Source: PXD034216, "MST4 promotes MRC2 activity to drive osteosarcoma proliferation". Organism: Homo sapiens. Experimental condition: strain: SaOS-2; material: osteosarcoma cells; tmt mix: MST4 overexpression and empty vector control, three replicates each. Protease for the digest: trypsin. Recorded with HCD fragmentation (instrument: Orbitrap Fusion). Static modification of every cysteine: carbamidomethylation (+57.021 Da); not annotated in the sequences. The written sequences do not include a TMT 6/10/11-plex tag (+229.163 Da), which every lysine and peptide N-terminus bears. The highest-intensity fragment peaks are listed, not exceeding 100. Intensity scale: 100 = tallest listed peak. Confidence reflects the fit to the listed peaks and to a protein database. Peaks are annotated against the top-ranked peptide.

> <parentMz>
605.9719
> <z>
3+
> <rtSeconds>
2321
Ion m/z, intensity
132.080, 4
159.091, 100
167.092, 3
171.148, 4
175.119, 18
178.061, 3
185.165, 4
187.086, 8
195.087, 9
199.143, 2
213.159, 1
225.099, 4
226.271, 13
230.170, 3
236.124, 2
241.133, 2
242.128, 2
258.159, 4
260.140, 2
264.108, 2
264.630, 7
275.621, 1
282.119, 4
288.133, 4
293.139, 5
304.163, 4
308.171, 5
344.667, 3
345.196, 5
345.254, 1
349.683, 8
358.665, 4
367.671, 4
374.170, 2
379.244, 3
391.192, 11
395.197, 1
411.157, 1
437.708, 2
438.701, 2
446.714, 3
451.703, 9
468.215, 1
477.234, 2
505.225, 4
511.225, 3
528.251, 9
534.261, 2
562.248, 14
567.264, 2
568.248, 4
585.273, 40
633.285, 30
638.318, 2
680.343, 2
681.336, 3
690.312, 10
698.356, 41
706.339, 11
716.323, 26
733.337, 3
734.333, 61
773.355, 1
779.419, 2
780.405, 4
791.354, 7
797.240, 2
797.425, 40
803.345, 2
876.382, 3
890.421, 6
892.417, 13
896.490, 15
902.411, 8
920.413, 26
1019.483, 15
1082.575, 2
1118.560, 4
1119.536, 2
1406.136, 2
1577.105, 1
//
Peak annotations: 159.091: immonium W | 734.333: b5 | 698.356: y6 | 585.273: y5 | 797.425: y7 | 633.285: b4 | 716.323: b5-H2O | 920.413: b6 | 175.119: y1 | 896.490: y8 | 1019.483: b7 | 562.248: b3 | 892.417: a6 | 391.192: y3 | 706.339: a5 | 195.087: int. GH | 528.251: y4 | 349.683: y6 2+ | 264.630: y4 2+ | 345.196: b1 | 308.171: int. LGH | 293.139: y5 2+ | 505.225: b2 | 780.405: y7-NH3 | 171.148: int. VV-CO | 288.133: int. TW | 185.165: int. VL-CO | 282.119: int. GHS | 225.099: int. HS | 568.248: y5-NH3 | 304.163: y2 | 167.092: int. GH-CO | 681.336: y6-NH3 | 230.170: whole tag | 511.225: y4-NH3 | 1082.575: y9 | 374.170: y3-NH3 | 199.143: int. VV | 260.140: int. TW-CO | 567.264: y5-H2O | 779.419: y7-H2O | 264.108: int. GHS-H2O | 680.343: y6-H2O | 477.234: a2 | 213.159: int. VL
Putative peptide: DCGATWVVLGHSER
Estimated probability: 99%
Molecular formula: C75[13C]4H123N22[15N]O24S | Monoisotopic mass: 1814.8937 Da | Cleavages seen: 13 of 13 | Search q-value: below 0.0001 | Source protein: Triosephosphate isomerase (TPI1, P60174) | Protein's organism: Homo sapiens | Stretches of unproven order: none